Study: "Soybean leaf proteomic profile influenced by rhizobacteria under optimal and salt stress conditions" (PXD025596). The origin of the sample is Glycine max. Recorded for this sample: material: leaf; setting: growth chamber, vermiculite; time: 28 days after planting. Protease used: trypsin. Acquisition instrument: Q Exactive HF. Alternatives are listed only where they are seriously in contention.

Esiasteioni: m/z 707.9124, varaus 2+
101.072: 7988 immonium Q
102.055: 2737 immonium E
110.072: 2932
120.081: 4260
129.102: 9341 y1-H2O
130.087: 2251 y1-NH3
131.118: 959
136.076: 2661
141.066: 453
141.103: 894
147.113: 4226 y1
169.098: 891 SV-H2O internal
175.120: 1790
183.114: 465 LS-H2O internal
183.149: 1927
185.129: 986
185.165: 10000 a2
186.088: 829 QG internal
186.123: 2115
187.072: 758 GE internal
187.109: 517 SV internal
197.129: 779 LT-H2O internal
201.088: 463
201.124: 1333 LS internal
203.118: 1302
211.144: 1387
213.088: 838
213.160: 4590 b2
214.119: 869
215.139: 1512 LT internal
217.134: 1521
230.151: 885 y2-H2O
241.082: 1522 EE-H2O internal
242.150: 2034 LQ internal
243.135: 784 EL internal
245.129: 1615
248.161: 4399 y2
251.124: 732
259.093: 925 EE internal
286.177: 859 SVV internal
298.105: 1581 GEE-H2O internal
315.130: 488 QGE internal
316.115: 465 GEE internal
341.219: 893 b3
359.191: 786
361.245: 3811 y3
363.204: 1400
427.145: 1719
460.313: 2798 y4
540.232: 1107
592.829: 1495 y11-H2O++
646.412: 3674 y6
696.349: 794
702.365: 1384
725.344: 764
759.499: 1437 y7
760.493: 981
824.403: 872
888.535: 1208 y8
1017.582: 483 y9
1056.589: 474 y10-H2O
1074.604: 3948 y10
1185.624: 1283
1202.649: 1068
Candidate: VLQGEELSVVLTK
Chance of being right: 99%
Lower-ranked matches: none in contention
Monoisotopic mass: 1413.8079 Da
Mass error: +1.7 ppm
Intensity explained: 67%
Backbone bonds with an ion: 10 of 12
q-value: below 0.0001
Neutral mass: 1413.810 Da